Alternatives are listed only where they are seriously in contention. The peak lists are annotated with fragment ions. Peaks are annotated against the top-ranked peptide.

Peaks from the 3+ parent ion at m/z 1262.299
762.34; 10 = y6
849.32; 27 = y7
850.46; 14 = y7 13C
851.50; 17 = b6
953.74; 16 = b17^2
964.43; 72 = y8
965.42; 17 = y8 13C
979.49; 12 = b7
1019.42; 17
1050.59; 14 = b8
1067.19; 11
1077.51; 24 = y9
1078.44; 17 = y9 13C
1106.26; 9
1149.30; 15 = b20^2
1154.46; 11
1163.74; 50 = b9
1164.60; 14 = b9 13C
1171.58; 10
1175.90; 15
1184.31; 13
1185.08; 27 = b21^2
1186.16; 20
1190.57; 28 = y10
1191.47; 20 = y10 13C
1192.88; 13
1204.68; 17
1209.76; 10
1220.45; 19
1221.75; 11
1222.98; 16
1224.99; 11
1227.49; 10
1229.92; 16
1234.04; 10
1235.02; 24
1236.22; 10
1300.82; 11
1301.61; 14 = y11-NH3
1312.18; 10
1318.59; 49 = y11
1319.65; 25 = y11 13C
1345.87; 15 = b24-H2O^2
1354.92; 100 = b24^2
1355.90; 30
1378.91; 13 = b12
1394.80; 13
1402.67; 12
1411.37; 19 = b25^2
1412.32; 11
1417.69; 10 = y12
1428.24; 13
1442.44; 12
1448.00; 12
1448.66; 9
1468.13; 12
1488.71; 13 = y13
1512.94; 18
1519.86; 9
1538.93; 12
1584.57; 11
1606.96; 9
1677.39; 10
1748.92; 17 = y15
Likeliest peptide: (tmtpro)-SFAAGIQALGGTNINDAMLM(ox)AVQLLDSSNQEER
Confidence: likely
Close rivals: (tmtpro)-SFAAGIQALGGTNINDAM(ox)LMAVQLLDSSNQEER (long shot)
Protein's organism: Homo sapiens

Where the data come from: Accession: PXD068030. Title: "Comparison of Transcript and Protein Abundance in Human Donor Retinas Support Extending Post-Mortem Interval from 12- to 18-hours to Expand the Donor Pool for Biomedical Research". Taxonomy: Homo sapiens. The proteins had been digested by trypsin. Spectra were acquired by CID fragmentation; the instrument was Orbitrap Eclipse. Fragment m/z values are accurate only to about 0.5.